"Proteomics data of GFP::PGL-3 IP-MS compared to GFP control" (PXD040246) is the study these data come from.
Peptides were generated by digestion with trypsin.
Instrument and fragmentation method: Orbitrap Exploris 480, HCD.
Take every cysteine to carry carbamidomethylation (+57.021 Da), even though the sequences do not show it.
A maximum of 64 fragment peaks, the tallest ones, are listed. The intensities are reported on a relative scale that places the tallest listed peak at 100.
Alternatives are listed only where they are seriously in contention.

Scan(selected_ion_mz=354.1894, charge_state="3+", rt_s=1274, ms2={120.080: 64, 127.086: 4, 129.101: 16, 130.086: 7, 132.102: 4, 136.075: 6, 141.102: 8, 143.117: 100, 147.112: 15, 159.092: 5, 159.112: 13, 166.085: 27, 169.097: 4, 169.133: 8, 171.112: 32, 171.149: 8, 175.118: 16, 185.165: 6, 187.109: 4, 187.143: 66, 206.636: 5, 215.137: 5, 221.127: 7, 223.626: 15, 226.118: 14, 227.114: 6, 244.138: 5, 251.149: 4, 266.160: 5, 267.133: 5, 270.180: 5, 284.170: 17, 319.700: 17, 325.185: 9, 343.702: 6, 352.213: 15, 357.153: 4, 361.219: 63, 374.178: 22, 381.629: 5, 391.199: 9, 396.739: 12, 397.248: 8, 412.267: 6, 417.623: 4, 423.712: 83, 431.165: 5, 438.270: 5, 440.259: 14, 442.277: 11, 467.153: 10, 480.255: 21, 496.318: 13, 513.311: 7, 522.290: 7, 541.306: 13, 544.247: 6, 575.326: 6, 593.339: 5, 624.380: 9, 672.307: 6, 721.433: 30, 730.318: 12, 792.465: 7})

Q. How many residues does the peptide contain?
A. It contains 8 residues.

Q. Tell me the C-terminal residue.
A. Arginine (R).

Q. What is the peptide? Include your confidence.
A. TIVWDRDR (confidence 0.99)

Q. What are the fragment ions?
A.
  175.118 y1
  223.626 y3^2+
  374.178 y5^2+
  423.712 y6^2+
  480.255 y7^2+
  215.137 b2
  544.247 y4-NH3
  730.318 y5-NH3
  187.143 a2
  159.092 immonium W

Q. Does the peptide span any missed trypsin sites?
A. The sequence shows 1: after R6.

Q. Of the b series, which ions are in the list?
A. b2.

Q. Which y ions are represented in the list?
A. y1, y3, y5, y6 and y7.